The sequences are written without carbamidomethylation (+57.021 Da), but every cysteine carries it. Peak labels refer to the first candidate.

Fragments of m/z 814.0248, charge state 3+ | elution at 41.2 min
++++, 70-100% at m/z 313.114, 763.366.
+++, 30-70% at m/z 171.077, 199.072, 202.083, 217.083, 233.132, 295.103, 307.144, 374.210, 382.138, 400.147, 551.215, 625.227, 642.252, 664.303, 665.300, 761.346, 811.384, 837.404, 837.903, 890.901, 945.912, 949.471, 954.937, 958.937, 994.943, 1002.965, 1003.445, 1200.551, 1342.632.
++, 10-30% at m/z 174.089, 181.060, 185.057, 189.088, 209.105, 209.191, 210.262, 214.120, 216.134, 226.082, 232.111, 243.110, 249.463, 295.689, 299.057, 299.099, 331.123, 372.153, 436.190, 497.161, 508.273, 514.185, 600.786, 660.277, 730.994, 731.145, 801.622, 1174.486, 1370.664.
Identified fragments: none made
Plausible peptides: none found
Neutral mass: 2439.053 Da

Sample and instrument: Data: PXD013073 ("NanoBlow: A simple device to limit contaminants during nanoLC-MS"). This one is from Mus musculus. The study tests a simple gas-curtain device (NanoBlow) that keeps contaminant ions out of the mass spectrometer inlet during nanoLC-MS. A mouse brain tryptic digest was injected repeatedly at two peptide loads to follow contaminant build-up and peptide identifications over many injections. Experimental condition: material: brain tryptic digest; dose: 100 ng peptide injected. Digest: trypsin. Mass spectrometer Q Exactive, fragmentation HCD.